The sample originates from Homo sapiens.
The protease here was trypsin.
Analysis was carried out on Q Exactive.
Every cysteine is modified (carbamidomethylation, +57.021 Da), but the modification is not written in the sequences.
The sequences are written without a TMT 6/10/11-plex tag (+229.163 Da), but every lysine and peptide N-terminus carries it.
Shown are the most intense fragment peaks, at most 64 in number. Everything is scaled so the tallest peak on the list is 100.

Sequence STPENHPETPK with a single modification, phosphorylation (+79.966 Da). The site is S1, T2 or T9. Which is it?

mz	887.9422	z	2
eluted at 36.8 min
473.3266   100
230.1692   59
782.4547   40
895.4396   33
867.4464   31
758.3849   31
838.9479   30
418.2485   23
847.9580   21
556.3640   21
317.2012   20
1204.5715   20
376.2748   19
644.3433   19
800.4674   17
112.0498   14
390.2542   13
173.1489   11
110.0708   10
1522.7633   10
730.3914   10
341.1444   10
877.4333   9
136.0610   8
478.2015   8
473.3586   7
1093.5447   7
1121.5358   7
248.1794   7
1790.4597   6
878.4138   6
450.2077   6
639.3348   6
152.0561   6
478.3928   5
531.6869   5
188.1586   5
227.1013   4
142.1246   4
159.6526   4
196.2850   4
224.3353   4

The assignment to T9 agrees with b2 at 418.2485, b5 at 758.3849 and b6 at 895.4396, while the assignment to T2 does not. T9 accounts for b2 at 418.2485, b5 at 758.3849 and b6 at 895.4396, which S1 cannot do. Position of the modification: T9. Written out: STPENHPET(+79.97)PK.

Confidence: 0.99
Interpreted peaks: 110.0708 = Imm-H | 227.1013 = int. PE | 230.1692 = whole tag | 317.2012 = b1 | 341.1444 = int. PEN | 376.2748 = y1 | 390.2542 = a2 | 418.2485 = b2 | 473.3266 = y2 | 478.2015 = int. PENH | 556.3640 = y3-H3PO4 | 644.3433 = b4 | 730.3914 = a5 | 758.3849 = b5 | 782.4547 = y5-H3PO4 | 838.9479 = precursor-H3PO4²⁺ | 867.4464 = a6 | 877.4333 = b6-H2O | 878.4138 = b6-NH3 | 895.4396 = b6 | 1093.5447 = a8 | 1121.5358 = b8 | 1204.5715 = b9-H3PO4